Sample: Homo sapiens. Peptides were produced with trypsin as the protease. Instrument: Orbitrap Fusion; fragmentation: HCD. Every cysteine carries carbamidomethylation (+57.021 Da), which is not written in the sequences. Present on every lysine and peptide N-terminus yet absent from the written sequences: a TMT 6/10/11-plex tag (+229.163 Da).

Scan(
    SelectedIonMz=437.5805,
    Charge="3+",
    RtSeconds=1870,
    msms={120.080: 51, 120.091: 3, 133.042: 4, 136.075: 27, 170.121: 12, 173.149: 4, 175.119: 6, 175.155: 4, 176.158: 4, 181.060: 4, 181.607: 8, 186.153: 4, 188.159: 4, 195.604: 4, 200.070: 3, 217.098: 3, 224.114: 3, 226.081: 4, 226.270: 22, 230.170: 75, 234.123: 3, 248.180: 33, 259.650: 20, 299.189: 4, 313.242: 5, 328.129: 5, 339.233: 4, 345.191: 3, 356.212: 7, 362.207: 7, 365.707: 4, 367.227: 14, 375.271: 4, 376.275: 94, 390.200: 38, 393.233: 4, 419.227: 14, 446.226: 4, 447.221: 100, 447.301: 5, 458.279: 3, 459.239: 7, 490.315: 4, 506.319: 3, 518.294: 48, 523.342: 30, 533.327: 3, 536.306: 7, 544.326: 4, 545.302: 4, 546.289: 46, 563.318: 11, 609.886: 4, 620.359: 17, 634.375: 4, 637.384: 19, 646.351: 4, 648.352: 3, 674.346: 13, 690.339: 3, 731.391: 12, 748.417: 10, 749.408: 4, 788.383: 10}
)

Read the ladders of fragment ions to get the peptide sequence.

Precursor at m/z 437.5805 and 3+, hence neutral mass 1309.720 Da.

y-ion series, C-terminus onward, starting at 19.018 (water plus a proton):
y1 376.275: +357.257 = K(+229.16)
y2 523.342: +147.067 = F
y3 637.384: +114.042 = N
From the last y ion to the whole peptide (MH+): 673.34 = an unread stretch

b ladder from the N-terminus, baseline proton = 1.007:
b1 390.200: +389.193 = C(+57.02) with the terminal +229.16
b2 447.221: +57.021 = G
b3 546.289: +99.068 = V
b4 674.346: +128.057 = Q
b5 788.383: +114.037 = N
Between the last b ion and the whole peptide (MH+ - H2O): 504.33 = a gap that fits F + K(+229.16) (order open)

So the match is CGVQNFK, and its mass works out to 1309.722 Da.

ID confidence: 99%
Marked peaks:
y1: 376.28
y2: 523.34
y3: 637.38
b1: 390.20
b2: 447.22
b3: 546.29
b4: 674.35
b5: 788.38
y2-NH3: 506.32
y3-NH3: 620.36
y4-NH3: 748.42
a1: 362.21
a2: 419.23
a3: 518.29
a4: 646.35
Imm-F: 120.08
Imm-C(cam): 133.04
cleaved tag: 230.17